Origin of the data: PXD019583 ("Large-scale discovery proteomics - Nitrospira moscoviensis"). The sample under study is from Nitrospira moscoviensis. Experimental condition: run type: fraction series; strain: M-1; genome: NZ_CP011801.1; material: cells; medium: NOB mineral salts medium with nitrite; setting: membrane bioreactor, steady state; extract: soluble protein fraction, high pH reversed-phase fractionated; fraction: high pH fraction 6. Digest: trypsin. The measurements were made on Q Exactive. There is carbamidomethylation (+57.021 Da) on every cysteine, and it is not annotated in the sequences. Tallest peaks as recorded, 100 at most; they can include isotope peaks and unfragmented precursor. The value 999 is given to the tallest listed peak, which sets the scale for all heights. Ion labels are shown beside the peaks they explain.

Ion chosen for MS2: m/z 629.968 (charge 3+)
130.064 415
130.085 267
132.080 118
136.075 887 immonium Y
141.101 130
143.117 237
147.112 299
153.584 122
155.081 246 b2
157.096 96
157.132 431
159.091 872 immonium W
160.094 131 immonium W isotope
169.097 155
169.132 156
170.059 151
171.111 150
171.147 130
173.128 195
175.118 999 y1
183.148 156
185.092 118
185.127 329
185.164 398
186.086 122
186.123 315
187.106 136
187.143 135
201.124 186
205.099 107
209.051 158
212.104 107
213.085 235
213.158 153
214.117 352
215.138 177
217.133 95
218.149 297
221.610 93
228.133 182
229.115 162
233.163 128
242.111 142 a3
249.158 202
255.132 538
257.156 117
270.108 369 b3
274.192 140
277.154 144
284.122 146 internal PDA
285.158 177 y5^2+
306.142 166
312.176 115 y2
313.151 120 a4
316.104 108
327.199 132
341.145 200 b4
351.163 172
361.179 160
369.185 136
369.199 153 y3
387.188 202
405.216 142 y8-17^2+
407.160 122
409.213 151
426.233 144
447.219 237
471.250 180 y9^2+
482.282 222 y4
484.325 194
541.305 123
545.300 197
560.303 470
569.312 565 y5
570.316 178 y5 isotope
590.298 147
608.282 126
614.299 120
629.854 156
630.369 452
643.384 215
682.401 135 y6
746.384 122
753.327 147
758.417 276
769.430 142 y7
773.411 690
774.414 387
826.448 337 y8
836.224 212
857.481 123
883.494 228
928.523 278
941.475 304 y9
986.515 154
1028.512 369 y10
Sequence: GPDALGYWSDGSISLGHR (near certain)
Theoretical neutral mass: 1886.8911 Da; Backbone bonds with an ion: 13 of 17; Protein: asparagine synthase (glutamine-hydrolyzing) (NITMOv2_3492, A0A0K2GGA1); Protein positions: 34-51; Taxon: Nitrospira moscoviensis; Measured neutral mass: 1886.882 Da; Stretches of unproven order: G1-P2, L5-W8